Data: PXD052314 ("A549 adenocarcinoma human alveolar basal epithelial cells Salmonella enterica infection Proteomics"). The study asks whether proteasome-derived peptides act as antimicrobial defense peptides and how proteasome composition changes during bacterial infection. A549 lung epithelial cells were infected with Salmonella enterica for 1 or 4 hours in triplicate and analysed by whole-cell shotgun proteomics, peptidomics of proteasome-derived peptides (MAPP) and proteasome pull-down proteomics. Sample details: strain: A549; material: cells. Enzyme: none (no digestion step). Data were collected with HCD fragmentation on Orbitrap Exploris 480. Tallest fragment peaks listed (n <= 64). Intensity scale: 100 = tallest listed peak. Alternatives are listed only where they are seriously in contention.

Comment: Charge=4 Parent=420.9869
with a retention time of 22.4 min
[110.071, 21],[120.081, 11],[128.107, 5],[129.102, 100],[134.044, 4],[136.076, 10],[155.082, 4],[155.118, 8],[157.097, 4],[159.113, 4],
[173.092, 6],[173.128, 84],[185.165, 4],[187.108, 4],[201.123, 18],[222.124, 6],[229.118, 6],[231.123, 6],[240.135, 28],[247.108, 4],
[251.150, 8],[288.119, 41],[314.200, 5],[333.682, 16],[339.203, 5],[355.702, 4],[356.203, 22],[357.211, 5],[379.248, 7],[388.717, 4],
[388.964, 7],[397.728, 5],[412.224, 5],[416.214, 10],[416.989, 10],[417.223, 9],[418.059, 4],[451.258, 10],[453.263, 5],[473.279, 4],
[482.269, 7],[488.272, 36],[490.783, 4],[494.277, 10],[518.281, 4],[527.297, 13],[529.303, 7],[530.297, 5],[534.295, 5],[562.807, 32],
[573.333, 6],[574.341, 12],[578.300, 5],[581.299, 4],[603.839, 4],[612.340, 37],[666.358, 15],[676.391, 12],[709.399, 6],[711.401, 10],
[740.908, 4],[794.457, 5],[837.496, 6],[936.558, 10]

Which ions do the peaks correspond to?
mz,ion
110.07,Imm-H
129.10,internal-VG-CO
134.04,y1
155.08,internal-PG
157.10,internal-VG
159.11,internal-SV-CO
173.13,a2
187.11,internal-SV
201.12,b2
229.12,internal-VE
251.15,internal-HL
288.12,y3
333.68,y6++
339.20,b10+++
357.21,internal-VEK
379.25,internal-KHL
397.73,y7++
416.21,y4
451.26,y13+++
482.27,y9-NH3++
490.78,y9++
494.28,y14+++
527.30,y15+++
529.30,y5
534.30,y10++
562.81,y11++
612.34,y12++
666.36,y6
676.39,y13++
740.91,y14++
794.46,y7

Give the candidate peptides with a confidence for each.
TVEKVGSSVKHLKPGD - confident

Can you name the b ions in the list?
b2 and b10.

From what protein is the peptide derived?
Sorbitol dehydrogenase (SORD, Q00796, Homo sapiens), residues 75 to 90.

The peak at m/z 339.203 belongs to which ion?
What appears at m/z 339.203 is b10+++, namely the first 10 residues (TVEKVGSSVK), charge 3+.